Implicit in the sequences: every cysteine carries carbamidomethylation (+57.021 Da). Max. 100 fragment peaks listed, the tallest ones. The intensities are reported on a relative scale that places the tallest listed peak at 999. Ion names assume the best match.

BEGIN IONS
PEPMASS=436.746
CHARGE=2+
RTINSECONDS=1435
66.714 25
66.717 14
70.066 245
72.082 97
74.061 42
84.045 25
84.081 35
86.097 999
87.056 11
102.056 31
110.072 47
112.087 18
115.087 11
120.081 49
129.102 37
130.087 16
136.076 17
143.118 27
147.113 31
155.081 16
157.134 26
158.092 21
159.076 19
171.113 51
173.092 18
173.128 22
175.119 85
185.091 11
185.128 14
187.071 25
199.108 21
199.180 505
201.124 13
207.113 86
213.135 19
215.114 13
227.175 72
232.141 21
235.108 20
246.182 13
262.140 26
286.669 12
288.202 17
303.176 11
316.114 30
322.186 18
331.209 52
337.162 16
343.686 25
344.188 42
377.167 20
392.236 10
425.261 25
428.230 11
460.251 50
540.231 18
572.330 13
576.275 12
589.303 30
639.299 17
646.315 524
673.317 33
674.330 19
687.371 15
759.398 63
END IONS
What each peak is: [(86.097, "immonium L/I"), (646.315, "y6"), (199.180, "a2"), (72.082, "immonium V"), (175.119, "y1"), (227.175, "b2"), (759.398, "y7"), (460.251, "y4"), (102.056, "immonium E"), (84.045, "immonium E-H2O"), (187.071, "internal EG"), (158.092, "y1-NH3"), (159.076, "internal EG-CO"), (112.087, "immonium R-NH3"), (428.230, "p-NH3++")]
Candidates, best first:
  LLEGGEVR | less likely
  LIEGDGLR | less likely
More than one sequence is compatible with the scan.
Observed mass: 871.477 Da

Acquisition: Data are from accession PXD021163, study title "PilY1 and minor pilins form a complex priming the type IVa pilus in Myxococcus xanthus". Sample species: Myxococcus xanthus DK 1622. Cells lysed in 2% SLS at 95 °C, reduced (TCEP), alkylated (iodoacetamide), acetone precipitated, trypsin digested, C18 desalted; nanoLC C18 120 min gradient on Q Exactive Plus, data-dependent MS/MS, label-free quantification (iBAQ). The enzyme used for digestion was trypsin.